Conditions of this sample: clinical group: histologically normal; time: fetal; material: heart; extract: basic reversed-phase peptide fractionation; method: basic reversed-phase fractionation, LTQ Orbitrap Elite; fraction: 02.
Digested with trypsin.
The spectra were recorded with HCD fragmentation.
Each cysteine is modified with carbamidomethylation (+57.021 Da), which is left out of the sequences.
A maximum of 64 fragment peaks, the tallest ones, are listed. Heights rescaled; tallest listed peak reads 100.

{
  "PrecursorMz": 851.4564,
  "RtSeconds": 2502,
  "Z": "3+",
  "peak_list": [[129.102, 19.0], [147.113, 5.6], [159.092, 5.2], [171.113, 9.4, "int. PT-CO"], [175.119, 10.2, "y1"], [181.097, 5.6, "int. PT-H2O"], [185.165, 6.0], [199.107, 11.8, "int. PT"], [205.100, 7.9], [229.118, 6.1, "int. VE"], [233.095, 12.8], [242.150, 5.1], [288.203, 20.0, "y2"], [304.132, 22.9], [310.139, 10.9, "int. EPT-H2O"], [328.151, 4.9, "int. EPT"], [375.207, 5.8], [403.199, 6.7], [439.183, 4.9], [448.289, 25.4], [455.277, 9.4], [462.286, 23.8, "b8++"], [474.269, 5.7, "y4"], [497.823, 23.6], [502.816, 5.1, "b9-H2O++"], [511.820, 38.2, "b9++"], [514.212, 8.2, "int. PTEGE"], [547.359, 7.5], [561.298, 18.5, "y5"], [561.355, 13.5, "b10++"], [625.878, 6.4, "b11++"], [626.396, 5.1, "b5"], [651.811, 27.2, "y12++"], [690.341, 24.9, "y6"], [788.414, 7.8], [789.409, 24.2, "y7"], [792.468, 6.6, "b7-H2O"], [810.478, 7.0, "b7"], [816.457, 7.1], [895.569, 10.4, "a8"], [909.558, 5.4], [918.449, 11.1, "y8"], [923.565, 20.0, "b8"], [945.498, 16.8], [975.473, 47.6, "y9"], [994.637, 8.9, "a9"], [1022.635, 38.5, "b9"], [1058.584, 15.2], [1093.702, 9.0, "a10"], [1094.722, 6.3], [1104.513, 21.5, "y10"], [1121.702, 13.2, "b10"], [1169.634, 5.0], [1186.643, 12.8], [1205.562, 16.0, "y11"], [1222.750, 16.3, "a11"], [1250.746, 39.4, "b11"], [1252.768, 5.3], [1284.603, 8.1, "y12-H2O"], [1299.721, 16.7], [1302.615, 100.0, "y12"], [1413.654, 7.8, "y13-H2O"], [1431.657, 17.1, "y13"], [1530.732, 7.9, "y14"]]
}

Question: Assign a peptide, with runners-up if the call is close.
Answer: LKDRLPSIVVEPTEGEVESGELR (prob. 0.99)
Probable second peptide in the scan: TMAVLQIEAEKAELR (2+, m/z 851.46): b2 = 233.095, b3 = 304.132, b4 = 403.199, y7 = 816.457, y8 = 945.498, y9 = 1058.584, y10 = 1186.643, y11 = 1299.721